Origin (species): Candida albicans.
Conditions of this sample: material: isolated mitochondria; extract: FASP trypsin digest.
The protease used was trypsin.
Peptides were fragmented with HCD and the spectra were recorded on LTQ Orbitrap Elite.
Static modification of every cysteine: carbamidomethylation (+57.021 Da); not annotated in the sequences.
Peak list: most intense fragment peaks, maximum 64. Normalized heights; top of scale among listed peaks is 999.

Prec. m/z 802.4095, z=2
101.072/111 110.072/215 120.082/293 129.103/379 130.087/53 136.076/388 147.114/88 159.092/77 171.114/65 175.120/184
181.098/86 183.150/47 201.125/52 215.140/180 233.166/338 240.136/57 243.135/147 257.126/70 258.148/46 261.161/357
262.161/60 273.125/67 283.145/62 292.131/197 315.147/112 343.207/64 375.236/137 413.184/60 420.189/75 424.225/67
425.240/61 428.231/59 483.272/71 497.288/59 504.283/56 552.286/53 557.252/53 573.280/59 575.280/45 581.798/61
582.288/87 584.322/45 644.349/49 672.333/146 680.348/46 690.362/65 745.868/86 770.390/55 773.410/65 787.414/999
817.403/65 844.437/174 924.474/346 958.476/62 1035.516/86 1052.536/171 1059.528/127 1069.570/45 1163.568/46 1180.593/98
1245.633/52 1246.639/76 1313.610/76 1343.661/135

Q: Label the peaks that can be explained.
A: 175.120 [y1 +R] | 375.236 [y3 +LS] | 504.283 [y4 +E] | 690.362 [y5 +W] | 787.414 [y6 +P] | 924.474 [y7 +H] | 1052.536 [y8 +Q] | 1180.593 [y9 +Q] | 1343.661 [y10 +Y] | 672.333 [y10++] | 745.868 [y11++ +F] | 261.161 [b2 +IF] | 424.225 [b3 +Y] | 552.286 [b4 +Q] | 680.348 [b5 +Q] | 817.403 [b6 +H] | 770.390 [y6-NH3] | 1035.516 [y8-NH3] | 1163.568 [y9-NH3] | 581.798 [y9-H2O++] | 582.288 [y9-NH3++] | 233.166 [a2] | 201.125 [internal-LS] | 215.140 [internal-EL-CO] | 243.135 [internal-EL] | 257.126 [internal-QQ] | 292.131 [internal-YQ] | 413.184 [internal-PWE] | 420.189 [internal-YQQ] | 557.252 [internal-YQQH] | 101.072 [imm Q] | 110.072 [imm H] | 120.082 [imm F] | 136.076 [imm Y] | 159.092 [imm W]

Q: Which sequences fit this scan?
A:
1. IFYQQHPWELSR, confident

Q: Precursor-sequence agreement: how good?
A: We calculate m/z 802.4044, so the error is +6.3 ppm.